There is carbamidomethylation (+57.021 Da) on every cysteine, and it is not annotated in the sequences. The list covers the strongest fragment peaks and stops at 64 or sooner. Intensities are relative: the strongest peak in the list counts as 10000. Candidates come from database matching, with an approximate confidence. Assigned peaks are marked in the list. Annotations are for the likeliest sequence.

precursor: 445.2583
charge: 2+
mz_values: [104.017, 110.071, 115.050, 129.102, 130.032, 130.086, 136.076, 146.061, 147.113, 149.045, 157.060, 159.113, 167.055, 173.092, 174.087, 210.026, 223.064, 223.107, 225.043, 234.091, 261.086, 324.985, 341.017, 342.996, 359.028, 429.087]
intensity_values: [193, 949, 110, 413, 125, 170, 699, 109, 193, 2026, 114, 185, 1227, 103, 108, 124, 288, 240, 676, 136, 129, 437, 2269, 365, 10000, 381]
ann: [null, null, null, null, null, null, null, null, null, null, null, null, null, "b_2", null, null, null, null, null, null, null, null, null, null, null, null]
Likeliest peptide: TALVTGATR
Conf.: tentative, 60%
Other possibilities: another sequence or form [tentative, 40%]

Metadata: The proteins underwent trypsin digestion. What were the spectra measured on? Orbitrap Fusion. Note that fragments of known charge are reported as if singly charged.